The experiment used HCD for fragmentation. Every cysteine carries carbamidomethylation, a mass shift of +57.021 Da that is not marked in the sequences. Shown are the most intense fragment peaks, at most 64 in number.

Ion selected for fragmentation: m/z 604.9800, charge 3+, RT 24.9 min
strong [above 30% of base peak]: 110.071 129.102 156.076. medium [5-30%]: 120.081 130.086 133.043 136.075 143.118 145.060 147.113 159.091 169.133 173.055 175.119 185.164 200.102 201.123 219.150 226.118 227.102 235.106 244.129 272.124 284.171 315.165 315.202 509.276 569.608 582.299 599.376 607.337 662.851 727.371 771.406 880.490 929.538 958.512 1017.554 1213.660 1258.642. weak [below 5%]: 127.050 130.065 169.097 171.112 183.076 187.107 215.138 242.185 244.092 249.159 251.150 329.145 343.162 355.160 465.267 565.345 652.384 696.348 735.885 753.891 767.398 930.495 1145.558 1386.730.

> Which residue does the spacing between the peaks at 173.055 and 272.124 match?
The peaks are 99.069 apart, matching valine (V) with residue mass 99.068.

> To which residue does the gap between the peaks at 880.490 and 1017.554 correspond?
A residue mass of 137.059, that of histidine (H), matches the observed gap of 137.064.

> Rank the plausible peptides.
#1 N(deam)GVAQEPVHLDSPAIKH | high, 99%

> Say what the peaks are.
y1: 156.076
y2: 284.171
y5: 565.345
y7: 767.398
y8: 880.490
y9: 1017.554
y9(2+): 509.276
y11: 1213.660
y11(2+): 607.337
y13(2+): 735.885
y14(2+): 771.406
b2: 173.055
b3: 272.124
b4: 343.162
y12-18(2+): 662.851
y13-17(2+): 727.371
a2: 145.060
a3: 244.129
a4: 315.165
internal-VA-28: 143.118
internal-PA: 169.097
internal-VA: 171.112
internal-AQ: 200.102
internal-EP: 227.102
internal-IK: 242.185
internal-HL: 251.150
internal-AQE: 329.145
internal-QEP: 355.160
immonium H: 110.071

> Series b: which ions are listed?
b2, b3 and b4.

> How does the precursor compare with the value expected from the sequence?
Expected m/z 604.9795; deviation +0.9 ppm.

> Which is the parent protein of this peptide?
Alpha-1B-glycoprotein (A1BG, P04217), residues 63 to 79.

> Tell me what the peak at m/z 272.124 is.
What appears at m/z 272.124 is b3, namely the first 3 residues (NGV), charge 1+.